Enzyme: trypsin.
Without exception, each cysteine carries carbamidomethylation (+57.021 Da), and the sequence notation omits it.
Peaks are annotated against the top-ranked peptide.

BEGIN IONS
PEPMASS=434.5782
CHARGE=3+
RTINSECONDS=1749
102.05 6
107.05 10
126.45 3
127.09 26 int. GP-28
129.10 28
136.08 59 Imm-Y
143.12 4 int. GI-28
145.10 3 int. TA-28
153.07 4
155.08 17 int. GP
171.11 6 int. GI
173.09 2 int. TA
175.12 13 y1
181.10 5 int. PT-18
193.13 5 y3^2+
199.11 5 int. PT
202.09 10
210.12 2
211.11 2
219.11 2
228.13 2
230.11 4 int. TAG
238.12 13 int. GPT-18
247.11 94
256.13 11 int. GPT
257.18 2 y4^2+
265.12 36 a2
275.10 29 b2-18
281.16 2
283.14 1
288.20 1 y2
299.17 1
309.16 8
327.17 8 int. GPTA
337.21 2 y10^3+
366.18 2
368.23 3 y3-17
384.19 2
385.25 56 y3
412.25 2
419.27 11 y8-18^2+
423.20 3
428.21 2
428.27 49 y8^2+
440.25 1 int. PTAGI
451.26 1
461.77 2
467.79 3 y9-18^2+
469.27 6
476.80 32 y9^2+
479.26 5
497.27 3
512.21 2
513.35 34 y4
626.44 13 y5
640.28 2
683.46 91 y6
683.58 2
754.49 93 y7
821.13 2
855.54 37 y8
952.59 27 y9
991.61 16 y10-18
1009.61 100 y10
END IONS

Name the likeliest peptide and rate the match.
EYGPTAGIKPLR (prob. 0.99)